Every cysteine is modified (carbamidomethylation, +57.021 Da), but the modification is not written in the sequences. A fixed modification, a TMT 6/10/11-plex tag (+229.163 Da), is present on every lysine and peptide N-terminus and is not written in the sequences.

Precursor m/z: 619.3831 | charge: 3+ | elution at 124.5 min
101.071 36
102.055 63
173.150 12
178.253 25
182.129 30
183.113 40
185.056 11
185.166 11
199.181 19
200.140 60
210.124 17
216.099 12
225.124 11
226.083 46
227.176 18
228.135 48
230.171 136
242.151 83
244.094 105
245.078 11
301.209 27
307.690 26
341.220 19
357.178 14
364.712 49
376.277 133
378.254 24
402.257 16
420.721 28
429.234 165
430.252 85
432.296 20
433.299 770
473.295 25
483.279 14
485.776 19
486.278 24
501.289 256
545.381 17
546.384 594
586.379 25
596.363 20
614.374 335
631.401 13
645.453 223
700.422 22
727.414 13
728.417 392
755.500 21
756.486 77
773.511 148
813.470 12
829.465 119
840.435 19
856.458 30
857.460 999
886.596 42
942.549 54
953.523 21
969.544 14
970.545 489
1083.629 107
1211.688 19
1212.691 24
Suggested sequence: AEALNELIQVLGK
Estimated confidence: 99%
Could also be: none close
Modified residues: only the fixed ones
Calculated monoisotopic mass: 1855.1184 Da
Precursor error: +4.9 ppm
Backbone bonds with an ion: 12 of 12
Protein match: FAD linked oxidase domain protein (Dhaf_4518, B8FWM1)
Position in protein: 4-16
Taxon: Desulfitobacterium hafniense
Order not shown by the fragments: none
Fragment matches:
immonium Q: 101.071
immonium E: 102.055
int. LI-CO: 199.181
int. LN-CO: 200.140
int. NE-CO: 216.099
int. NE-H2O: 226.083
int. LI: 227.176
int. LN: 228.135
cleaved tag: 230.171
int. IQ: 242.151
int. NE: 244.094
b1: 301.209
int. IQV: 341.220
int. LNE: 357.178
y1: 376.277
a2: 402.257
b2: 430.252
y2: 433.299
a3: 473.295
b3-H2O: 483.279
b3: 501.289
y3: 546.384
a4: 586.379
b4-H2O: 596.363
b4: 614.374
y4: 645.453
a5: 700.422
b5: 728.417
y5-NH3: 756.486
y5: 773.511
a6: 829.465
b6-NH3: 840.435
b6: 857.460
y6: 886.596
a7: 942.549
b7-NH3: 953.523
b7: 970.545
b8: 1083.629
b9: 1211.688
b9 13C: 1212.691

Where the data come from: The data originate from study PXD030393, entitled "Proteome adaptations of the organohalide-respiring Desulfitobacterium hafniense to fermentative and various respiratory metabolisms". Source organism: Desulfitobacterium hafniense DCB-2. Sample details: strain: DCB-2; material: cells; extract: OFF-Gel peptide fraction; fraction: 01. Proteins were cut into peptides with trypsin. Precursors were fragmented using HCD; instrument: Orbitrap Fusion Lumos.